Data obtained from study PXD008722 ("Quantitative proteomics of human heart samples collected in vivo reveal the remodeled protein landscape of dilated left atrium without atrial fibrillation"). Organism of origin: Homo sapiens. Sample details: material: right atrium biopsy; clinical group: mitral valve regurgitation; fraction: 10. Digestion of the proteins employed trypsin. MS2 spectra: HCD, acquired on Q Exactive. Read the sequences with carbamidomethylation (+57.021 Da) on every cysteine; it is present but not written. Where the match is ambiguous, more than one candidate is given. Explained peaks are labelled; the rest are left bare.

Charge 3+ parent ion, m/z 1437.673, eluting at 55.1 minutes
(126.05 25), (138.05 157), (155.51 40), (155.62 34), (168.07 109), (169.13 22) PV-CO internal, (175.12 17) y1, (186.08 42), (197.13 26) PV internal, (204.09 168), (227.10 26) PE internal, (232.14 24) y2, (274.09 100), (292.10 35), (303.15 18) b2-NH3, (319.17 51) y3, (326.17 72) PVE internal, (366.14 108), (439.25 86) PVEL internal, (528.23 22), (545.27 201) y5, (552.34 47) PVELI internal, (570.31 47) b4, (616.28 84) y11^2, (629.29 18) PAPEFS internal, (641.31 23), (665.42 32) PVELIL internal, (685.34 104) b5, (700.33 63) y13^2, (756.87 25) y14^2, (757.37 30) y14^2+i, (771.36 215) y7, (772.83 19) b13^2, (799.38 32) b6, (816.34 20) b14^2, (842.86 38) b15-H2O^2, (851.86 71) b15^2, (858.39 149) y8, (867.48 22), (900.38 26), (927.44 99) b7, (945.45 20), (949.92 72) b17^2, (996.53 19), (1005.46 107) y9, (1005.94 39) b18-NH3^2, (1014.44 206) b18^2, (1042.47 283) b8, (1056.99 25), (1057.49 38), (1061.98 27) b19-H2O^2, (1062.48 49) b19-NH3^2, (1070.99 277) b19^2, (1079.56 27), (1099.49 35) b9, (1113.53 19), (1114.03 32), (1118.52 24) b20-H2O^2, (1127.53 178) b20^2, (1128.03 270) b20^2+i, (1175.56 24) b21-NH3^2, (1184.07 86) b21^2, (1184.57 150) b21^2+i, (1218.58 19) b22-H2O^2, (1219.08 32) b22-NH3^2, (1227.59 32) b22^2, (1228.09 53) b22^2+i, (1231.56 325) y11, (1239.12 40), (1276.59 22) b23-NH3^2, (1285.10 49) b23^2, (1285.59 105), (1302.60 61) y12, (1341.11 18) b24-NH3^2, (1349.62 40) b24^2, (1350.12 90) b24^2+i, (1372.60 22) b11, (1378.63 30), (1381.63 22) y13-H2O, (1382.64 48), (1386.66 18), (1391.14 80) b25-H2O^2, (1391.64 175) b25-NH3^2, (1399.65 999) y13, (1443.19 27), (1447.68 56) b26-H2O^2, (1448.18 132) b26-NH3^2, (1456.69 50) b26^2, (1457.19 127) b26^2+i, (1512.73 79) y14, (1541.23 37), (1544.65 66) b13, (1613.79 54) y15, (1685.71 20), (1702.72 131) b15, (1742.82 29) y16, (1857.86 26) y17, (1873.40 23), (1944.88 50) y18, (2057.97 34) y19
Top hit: YRLHDNQN(deam)GWSGDSAPVELILSDETLPAPEFSPEPESGR (98%)
Mods: deamidation on N8
Monoisotopic mass: 4310.0040 Da
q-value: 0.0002
Observed mass: 4309.997 Da